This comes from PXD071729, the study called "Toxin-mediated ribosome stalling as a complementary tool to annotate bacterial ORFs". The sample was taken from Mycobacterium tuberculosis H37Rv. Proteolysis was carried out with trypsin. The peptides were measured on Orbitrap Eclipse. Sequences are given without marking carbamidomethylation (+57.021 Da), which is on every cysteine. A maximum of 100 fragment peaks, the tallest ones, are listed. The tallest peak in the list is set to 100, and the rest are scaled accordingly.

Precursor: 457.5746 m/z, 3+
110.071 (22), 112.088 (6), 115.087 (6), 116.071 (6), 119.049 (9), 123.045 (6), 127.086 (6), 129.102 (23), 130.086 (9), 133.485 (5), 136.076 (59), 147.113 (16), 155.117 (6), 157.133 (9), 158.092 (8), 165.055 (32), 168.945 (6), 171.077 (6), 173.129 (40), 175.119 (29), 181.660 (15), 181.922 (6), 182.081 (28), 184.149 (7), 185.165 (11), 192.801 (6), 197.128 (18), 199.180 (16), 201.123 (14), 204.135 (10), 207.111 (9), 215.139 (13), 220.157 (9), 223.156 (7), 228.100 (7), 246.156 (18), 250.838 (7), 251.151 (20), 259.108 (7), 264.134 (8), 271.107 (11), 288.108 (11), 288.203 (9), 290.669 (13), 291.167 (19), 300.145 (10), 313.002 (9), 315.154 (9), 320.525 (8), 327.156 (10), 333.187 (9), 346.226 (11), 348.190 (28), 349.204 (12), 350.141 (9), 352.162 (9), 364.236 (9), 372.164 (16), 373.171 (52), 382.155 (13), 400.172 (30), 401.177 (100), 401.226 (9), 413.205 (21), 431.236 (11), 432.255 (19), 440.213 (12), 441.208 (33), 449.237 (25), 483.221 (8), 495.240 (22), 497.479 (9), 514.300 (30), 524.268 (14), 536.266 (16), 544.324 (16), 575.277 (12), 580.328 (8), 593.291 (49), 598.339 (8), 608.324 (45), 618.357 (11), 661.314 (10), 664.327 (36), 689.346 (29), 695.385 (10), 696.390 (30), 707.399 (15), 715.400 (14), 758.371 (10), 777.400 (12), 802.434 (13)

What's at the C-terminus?
That is lysine (K).

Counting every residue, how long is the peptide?
It has 14 residues.

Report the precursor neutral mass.
1369.702 Da, obtained as 3 × (m/z − 1.00728).

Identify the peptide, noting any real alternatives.
M(ox)PHLLVAGSTGSGK
Confidence in the match: 0.99

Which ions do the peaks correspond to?
593.291 → y7+
608.324 → b5+
664.327 → y8+
348.190 → y4+
449.237 → y5+
129.102 → y1-H2O+
110.071 → imm H
495.240 → b4+
291.167 → y3+
536.266 → y6+
544.324 → b5-CH4SO+
147.113 → y1+
707.399 → b6+
382.155 → b3+
575.277 → y7-H2O+
204.135 → y2+
130.086 → y1-NH3+
364.236 → internal HLL
580.328 → a5+

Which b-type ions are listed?
b3, b4, b5 and b6.

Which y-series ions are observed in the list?
y1, y2, y3, y4, y5, y6, y7 and y8.